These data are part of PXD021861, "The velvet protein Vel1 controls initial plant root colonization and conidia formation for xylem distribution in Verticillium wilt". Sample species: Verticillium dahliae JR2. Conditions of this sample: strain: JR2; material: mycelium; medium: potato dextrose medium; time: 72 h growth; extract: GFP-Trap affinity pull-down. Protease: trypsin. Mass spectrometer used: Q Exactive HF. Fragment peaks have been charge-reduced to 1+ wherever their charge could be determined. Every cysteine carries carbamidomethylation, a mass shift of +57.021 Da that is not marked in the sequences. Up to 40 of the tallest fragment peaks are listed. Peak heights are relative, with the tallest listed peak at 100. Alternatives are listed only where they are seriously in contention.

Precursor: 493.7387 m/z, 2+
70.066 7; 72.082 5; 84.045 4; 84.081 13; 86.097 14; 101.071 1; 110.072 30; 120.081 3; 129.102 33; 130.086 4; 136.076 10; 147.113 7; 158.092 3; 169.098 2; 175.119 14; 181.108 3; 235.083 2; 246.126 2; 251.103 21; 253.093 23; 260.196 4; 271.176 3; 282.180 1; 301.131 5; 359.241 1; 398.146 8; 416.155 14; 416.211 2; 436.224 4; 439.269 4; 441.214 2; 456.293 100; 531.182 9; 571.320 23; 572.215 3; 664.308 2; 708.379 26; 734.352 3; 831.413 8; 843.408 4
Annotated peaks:
175.119: y1
359.241: y3
456.293: y4
571.320: y5
708.379: y6
436.224: y7²⁺
416.155: b3
531.182: b4
158.092: y1-NH3
271.176: y2-NH3
439.269: y4-NH3
398.146: b3-H2O
251.103: a2
169.098: internal PA
253.093: internal HD
282.180: internal PAL
301.131: internal YH
70.066: imm(P)
86.097: imm(L/I)
110.072: imm(H)
136.076: imm(Y)
Best match: DYHDPALR [very high, 99%]
Chemical formula: C43H63N13O14
Calculated mass: 985.4617 Da
Bonds covered: 6 of 7
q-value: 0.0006
Organism: Verticillium dahliae
Residues whose order the peaks leave open: A6-L7